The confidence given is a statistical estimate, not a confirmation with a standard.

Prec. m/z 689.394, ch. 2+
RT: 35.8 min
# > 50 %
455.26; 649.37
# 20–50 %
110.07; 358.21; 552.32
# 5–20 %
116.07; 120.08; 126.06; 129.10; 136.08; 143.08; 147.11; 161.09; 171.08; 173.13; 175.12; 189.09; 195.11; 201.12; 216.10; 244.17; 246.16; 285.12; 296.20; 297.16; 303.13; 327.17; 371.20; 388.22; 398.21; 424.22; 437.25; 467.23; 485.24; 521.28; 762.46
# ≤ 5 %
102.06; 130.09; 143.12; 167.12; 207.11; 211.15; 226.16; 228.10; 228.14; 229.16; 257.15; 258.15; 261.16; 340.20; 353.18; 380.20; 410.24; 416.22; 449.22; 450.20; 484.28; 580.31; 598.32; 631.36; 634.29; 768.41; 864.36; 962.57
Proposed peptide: STGGLSLLPPPPGGK, probability 0.99
Monoisotopic mass: 1376.7664 Da; Protein match: Adaptin ear-binding coat-associated protein 2 (NECAP2, Q9NVZ3); Organism: Homo sapiens; Order taken from the database: S1-T2, S6-L7
Peak labels: 129.10: y1-H2O | 130.09: y1-NH3 | 147.11: y1 | 161.09: a2 | 167.12: int. PP-CO | 171.08: b2-H2O | 173.13: int. LS-CO | 189.09: b2 | 195.11: int. PP | 201.12: int. LS | 211.15: int. LP | 216.10: int. TGG | 228.10: b3-H2O | 228.14: int. GGL | 258.15: int. GLS | 261.16: y3 | 285.12: b4-H2O | 303.13: b4 | 340.20: y4-H2O | 358.21: y4 | 388.22: a5 | 398.21: b5-H2O | 416.22: b5 | 455.26: y5 | 485.24: b6-H2O | 552.32: y6 | 598.32: b7-H2O | 649.37: y7 | 762.46: y8 | 962.57: y10

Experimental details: Species: Homo sapiens. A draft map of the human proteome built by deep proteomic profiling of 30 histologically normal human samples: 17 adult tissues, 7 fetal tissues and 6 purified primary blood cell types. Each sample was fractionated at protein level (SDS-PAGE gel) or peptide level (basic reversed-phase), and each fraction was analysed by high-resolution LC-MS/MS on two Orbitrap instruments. Fragmentation = HCD.